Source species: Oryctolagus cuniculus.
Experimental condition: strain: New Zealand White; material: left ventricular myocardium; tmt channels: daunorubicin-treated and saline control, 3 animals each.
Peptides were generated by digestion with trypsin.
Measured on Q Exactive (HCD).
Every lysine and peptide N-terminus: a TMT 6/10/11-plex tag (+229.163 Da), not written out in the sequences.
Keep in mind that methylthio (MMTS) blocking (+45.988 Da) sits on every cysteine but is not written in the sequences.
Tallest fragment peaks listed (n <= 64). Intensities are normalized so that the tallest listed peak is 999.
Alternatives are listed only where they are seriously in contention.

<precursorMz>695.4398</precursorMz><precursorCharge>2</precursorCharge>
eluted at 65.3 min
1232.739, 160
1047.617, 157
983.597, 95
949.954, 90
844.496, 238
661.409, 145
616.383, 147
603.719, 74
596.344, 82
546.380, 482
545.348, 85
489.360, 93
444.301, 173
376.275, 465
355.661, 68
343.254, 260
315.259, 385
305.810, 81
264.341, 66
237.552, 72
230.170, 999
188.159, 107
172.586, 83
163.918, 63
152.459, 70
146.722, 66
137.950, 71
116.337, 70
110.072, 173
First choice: ITTAIN(+0.98)GIK
ID confidence: high, 99%
Alternative assignments: none
Modified residues: deamidation on N6
Chemical formula: C57[13C]8H114N12[15N]2O18
Monoisotopic mass: 1388.8645 Da
Precursor mass error: +0.4 ppm
Share of listed intensity explained: 71%
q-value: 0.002
Ions assigned: y1 at 376.28 | y2 at 489.36 | y3 at 546.38 | y4 at 661.41 | y8 at 1047.62 | b1 at 343.25 | b2 at 444.30 | b3 at 545.35 | b4 at 616.38 | b6 at 844.50 | a1 at 315.26 | intact tag at 230.17